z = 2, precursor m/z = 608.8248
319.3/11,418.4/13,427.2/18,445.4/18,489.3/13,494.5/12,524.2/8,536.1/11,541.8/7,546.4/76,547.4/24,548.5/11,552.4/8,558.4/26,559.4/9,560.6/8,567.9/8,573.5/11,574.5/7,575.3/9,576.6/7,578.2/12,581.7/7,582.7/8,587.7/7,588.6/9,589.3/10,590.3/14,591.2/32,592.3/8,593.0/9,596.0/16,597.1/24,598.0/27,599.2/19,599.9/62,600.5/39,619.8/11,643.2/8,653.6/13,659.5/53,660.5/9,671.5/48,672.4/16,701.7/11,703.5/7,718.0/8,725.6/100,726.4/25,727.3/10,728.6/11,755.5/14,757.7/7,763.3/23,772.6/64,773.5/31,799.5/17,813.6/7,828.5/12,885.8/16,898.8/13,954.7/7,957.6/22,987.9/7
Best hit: DDTIILGAVGDK 99%
Molecular formula: C52H89N13O20 | Monoisotopic mass: 1215.6347 Da | Share of listed intensity explained: 47% | Bond coverage: 7 of 11 | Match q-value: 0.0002
Fragment matches: 319.3 y3; 418.4 y4; 427.2 b4-H2O; 445.4 b4; 489.3 y5; 546.4 y6; 547.4 y6 isotope; 558.4 b5; 559.4 b5 isotope; 599.9 precursor-H2O++; 653.6 b6-H2O; 659.5 y7; 660.5 y7 isotope; 671.5 b6; 672.4 b6 isotope; 728.6 b7; 755.5 y8-NH3; 772.6 y8; 773.5 y8 isotope; 799.5 b8; 885.8 y9

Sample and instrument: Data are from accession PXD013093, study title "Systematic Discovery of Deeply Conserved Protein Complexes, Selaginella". Origin (species): Selaginella moellendorffii. Recorded for this sample: run type: fraction series; material: green tissue; extract: native protein extract, size exclusion chromatography; fraction: SEC fraction 12. The protease used was trypsin. The measurements were made on Orbitrap Fusion Lumos. Fragment masses are of low resolution, good to about 0.5 m/z.